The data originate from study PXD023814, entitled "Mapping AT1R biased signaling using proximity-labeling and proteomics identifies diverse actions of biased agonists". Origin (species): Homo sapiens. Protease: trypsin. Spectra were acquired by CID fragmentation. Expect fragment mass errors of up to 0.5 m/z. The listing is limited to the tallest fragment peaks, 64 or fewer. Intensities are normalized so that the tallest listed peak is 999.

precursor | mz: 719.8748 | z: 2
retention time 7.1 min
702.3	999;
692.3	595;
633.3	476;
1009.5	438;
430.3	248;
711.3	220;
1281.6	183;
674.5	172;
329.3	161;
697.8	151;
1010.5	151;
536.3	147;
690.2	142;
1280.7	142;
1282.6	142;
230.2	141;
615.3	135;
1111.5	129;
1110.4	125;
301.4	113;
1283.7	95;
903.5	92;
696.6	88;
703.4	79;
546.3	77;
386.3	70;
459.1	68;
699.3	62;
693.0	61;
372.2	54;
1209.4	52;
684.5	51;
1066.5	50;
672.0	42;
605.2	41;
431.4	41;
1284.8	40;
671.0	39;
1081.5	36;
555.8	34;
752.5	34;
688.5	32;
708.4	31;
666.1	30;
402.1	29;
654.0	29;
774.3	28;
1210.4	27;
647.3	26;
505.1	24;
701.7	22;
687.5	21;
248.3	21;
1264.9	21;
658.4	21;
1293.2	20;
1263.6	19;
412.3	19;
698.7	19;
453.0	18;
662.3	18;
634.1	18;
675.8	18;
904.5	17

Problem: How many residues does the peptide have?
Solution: The peptide is 8 residues long.

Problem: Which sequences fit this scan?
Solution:
  (+229.16)-VTPC(+57.02)SEC(+57.02)K(+229.16) | almost certain

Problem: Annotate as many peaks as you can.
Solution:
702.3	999 none;
692.3	595 none;
633.3	476 none;
1009.5	438 y6;
430.3	248 b2;
711.3	220 none;
1281.6	183 none;
674.5	172 none;
329.3	161 b1;
697.8	151 none;
1010.5	151 y6 iso1;
536.3	147 y2;
690.2	142 none;
1280.7	142 none;
1282.6	142 none;
230.2	141 none;
615.3	135 none;
1111.5	129 none;
1110.4	125 y7;
301.4	113 a1;
1283.7	95 none;
903.5	92 b6;
696.6	88 none;
703.4	79 none;
546.3	77 none;
386.3	70 none;
459.1	68 none;
699.3	62 none;
693.0	61 none;
372.2	54 none;
1209.4	52 none;
684.5	51 none;
1066.5	50 none;
672.0	42 none;
605.2	41 none;
431.4	41 b2 iso1;
1284.8	40 none;
671.0	39 none;
1081.5	36 none;
555.8	34 y7++;
752.5	34 y4;
688.5	32 none;
708.4	31 none;
666.1	30 none;
402.1	29 none;
654.0	29 none;
774.3	28 b5;
1210.4	27 none;
647.3	26 y3-H2O;
505.1	24 none;
701.7	22 none;
687.5	21 b4;
248.3	21 none;
1264.9	21 none;
658.4	21 none;
1293.2	20 none;
1263.6	19 none;
412.3	19 b2-H2O;
698.7	19 none;
453.0	18 none;
662.3	18 none;
634.1	18 none;
675.8	18 none;
904.5	17 b6 iso1

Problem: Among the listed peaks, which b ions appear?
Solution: b1, b2, b4, b5 and b6.

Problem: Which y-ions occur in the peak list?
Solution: y2, y4, y6 and y7.

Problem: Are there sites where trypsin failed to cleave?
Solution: No, none.